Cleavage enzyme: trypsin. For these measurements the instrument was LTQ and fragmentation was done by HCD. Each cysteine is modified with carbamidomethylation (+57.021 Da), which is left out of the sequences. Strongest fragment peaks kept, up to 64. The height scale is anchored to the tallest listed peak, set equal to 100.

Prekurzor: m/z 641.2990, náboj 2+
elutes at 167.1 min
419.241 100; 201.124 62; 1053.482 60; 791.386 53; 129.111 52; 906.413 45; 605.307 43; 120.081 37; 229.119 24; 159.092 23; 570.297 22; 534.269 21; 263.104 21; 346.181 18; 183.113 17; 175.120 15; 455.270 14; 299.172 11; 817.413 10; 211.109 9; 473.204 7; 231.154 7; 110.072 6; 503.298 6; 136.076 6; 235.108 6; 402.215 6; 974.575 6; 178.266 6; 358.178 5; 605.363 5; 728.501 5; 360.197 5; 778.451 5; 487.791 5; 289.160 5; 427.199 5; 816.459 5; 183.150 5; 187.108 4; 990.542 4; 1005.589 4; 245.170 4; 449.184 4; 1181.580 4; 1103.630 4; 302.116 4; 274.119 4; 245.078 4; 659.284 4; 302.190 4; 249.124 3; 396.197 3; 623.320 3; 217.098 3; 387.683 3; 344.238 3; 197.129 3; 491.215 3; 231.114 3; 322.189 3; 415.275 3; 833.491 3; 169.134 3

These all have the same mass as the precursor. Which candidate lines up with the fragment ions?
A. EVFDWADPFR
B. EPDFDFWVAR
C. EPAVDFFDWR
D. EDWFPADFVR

A, which is EVFDWADPFR. Counting the matched b and y ions gives 11 for A, 1 for B, 1 for C and 2 for D.

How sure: 99%
Identified fragments:
mz,ion
419.241,y3
201.124,a2
1053.482,y8
791.386,y6
906.413,y7
605.307,y5
120.081,F immonium
229.119,b2
159.092,W immonium
534.269,y4
263.104,internal FD
175.120,y1
211.109,b2-H2O
473.204,b4-H2O
235.108,internal FD-CO
402.215,y3-NH3
358.178,b3-H2O
449.184,internal FDW
302.116,internal DW
274.119,internal DW-CO
659.284,b5-H2O
396.197,y6++
387.683,y6-NH3++
491.215,b4
322.189,y2